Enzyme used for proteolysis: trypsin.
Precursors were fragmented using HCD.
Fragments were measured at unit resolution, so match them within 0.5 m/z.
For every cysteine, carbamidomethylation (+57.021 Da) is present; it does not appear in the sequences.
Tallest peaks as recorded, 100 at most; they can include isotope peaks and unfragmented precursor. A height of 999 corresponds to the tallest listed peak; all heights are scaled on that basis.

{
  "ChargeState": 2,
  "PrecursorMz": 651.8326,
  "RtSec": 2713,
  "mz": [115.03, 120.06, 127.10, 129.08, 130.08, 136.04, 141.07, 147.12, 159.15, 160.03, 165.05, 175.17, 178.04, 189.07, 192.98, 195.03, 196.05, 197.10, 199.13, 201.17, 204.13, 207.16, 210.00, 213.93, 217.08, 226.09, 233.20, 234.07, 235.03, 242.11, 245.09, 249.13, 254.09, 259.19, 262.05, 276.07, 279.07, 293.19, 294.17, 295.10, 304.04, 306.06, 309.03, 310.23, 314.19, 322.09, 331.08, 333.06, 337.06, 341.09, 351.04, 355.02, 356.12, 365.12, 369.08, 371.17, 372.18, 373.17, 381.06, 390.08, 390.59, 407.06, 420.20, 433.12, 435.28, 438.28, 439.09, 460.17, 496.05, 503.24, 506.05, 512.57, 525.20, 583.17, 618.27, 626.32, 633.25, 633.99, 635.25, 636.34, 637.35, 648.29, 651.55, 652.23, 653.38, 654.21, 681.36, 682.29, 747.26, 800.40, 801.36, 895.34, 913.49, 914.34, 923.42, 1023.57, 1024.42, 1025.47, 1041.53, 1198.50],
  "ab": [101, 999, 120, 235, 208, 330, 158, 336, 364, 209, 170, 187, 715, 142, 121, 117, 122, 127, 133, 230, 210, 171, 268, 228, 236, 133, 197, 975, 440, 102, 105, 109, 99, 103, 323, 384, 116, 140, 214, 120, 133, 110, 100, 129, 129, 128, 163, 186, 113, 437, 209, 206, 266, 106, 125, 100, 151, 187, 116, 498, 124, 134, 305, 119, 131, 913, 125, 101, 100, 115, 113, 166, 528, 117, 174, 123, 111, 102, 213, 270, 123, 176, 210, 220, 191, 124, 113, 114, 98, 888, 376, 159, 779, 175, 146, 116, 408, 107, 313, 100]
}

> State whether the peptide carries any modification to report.
No reportable modification.

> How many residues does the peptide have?
11 residues in total.

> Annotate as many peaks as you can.
147.12 → y1
204.13 → y2
341.09 → y3
438.28 → y4
525.20 → y5
800.40 → y7
913.49 → y8
1041.53 → y9
262.05 → b2
390.08 → b3
503.24 → b4
129.08 → y1-18
420.20 → y4-18
636.34 → y6-17
245.09 → b2-17
372.18 → b3-18
373.17 → b3-17
633.25 → b5-17
234.07 → a2
120.06 → Imm-F
439.09 → y4 M+1
637.35 → y6-17 M+1
801.36 → y7 M+1
914.34 → y8 M+1

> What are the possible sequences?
{"NFQLFQSPHGK": 0.99}

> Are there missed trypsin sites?
None.

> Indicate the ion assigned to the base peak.
Peak m/z 120.06 -> Imm-F: the immonium ion of phenylalanine.